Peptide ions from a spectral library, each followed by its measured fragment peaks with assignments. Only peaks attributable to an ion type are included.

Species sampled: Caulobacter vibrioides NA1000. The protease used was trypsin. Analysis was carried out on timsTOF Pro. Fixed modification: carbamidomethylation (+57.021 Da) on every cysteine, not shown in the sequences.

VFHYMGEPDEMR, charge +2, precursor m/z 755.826
306.158 6 y2
384.202 27 b3
519.269 7 a4
547.265 17 b4
564.237 3 y9²⁺
632.763 29 y10²⁺
633.262 38 y10²⁺+i
647.276 7 y5
678.309 10 b5
706.297 5 y11²⁺
746.823 3 parent-H2O²⁺
833.346 30 y7
836.376 4 a7
864.378 5 b7
964.386 21 y8
1127.449 8 y9
1510.651 100 parent
How sure: 0.99

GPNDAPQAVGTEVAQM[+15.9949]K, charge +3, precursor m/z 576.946
384.151 23 b4
422.205 21 y3
438.164 55 b5-NH3
455.188 52 b5
489.748 38 y9²⁺
493.245 36 y4
552.245 22 b6
592.310 47 y5
680.300 23 b7
721.359 59 y6
751.336 100 b8
815.425 57 y8-CH4SO
861.408 51 y8-H2O
879.419 72 y8
How sure: 0.99